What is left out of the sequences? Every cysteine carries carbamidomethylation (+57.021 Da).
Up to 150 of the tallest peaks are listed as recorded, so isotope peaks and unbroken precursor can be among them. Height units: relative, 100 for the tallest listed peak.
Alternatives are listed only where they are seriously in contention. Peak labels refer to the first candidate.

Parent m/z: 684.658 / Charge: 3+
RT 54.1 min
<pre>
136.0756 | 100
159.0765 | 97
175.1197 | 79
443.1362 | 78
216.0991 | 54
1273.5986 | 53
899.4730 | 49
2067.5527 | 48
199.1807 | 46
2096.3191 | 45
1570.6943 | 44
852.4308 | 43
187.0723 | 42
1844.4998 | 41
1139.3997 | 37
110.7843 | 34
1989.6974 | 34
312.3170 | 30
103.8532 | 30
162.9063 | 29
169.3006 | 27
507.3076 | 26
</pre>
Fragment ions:
  136.0756 imm Y
  159.0765 a2
  175.1197 y1
  187.0723 b2
  216.0991 int. NT
  507.3076 y4
  899.4730 y7
  1273.5986 y10
Candidate peptides:
1. DANTTYLNEMQTYGFKR | 0.90
Modified residues: none | Molecular formula: C89H134N24O30S | Calculated monoisotopic mass: 2050.9418 Da | Share of listed intensity explained: 47% | Residues whose order the peaks leave open: D1-A2, N3-L7, N8-M10, Q11-Y13, G14-K16

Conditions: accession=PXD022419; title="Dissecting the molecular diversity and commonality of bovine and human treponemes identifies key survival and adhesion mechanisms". Experimental condition: material: cell pellet. Digestion enzyme: trypsin. Source instrument: Q Exactive.